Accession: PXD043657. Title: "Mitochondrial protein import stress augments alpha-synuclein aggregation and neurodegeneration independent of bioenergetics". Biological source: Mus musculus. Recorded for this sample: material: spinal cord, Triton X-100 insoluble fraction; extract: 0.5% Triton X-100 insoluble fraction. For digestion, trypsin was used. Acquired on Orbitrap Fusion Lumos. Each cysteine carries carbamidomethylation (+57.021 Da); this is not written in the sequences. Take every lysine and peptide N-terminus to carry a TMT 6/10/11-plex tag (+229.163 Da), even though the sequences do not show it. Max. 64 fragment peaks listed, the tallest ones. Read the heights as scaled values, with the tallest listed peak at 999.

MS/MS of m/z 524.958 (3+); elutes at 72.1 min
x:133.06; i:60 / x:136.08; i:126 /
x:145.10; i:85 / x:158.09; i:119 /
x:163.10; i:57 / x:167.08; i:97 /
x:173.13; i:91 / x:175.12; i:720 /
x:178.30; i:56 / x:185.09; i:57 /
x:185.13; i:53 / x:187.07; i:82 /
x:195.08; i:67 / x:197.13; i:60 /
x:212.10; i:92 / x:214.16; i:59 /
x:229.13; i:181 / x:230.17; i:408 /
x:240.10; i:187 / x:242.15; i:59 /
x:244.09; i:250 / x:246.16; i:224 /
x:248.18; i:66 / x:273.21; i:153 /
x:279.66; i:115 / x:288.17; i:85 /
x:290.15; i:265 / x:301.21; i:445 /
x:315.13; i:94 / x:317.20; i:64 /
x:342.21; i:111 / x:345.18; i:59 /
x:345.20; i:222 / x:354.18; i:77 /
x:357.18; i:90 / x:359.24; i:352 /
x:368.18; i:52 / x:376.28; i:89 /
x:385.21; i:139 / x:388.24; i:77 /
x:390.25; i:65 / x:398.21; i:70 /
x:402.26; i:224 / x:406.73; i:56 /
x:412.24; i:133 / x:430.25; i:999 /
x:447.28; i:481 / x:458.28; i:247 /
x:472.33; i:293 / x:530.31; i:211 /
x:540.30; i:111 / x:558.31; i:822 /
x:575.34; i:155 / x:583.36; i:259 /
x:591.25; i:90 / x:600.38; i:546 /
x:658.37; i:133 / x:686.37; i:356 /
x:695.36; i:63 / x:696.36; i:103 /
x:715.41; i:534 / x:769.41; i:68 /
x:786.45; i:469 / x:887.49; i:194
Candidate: AEQQTADQLLAR
Estimated confidence: 99%
PTMs: only the fixed ones
Formula: C63[13C]4H114N19[15N]O23
Calculated monoisotopic mass: 1571.8470 Da
Share of listed intensity explained: 70%
Measured neutral mass: 1571.852 Da
Stretches of unproven order: none
Peak annotations: y1 +R (175.12) | y2 +A (246.16) | y3 +L (359.24) | y4 +L (472.33) | y5 +Q (600.38) | y6 +D (715.41) | y7 +A (786.45) | y8 +T (887.49) | b1 +A (301.21) | b2 +E (430.25) | b3 +Q (558.31) | b4 +Q (686.37) | y1-NH3 (158.09) | y2-NH3 (229.13) | y3-NH3 (342.21) | y5-NH3 (583.36) | b2-H2O (412.24) | b3-H2O (540.30) | b5-H2O (769.41) | a1 (273.21) | a2 (402.26) | a3 (530.31) | a4 (658.37) | internal LA (185.13) | internal AD (187.07) | internal QL-CO (214.16) | internal QL (242.15) | internal DQ (244.09) | internal ADQ (315.13) | internal DQL (357.18) | intact tag (230.17)